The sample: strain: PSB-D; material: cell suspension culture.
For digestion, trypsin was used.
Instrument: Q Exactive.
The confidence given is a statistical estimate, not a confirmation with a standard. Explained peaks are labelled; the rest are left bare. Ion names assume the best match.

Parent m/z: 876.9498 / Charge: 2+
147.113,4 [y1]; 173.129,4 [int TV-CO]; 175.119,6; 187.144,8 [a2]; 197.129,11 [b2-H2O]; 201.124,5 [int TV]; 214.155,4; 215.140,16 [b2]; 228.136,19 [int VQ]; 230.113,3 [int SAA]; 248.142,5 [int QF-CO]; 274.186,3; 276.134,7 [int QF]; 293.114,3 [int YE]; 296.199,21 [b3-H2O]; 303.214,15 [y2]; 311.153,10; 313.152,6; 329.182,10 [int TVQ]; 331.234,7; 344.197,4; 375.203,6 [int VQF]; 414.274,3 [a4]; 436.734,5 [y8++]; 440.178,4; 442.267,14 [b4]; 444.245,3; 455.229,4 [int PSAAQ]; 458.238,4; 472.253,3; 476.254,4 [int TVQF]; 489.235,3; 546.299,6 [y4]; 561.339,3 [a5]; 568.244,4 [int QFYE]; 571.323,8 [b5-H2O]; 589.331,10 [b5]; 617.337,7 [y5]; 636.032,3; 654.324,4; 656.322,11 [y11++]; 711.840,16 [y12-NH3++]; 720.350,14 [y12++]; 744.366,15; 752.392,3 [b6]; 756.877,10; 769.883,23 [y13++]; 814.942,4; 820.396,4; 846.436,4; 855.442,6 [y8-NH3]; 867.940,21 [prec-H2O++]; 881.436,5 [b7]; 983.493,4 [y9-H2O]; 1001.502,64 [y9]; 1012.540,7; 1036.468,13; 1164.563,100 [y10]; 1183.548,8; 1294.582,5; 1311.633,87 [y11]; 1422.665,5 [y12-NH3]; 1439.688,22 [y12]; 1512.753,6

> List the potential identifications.
LTVQFYEPSAAQDRK, 99%

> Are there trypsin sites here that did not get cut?
1 missed: after R14.

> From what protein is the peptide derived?
Protein TPLATE (TPLATE, F4J8D3), residues 716 to 730; number of other genes with the same peptide: 1.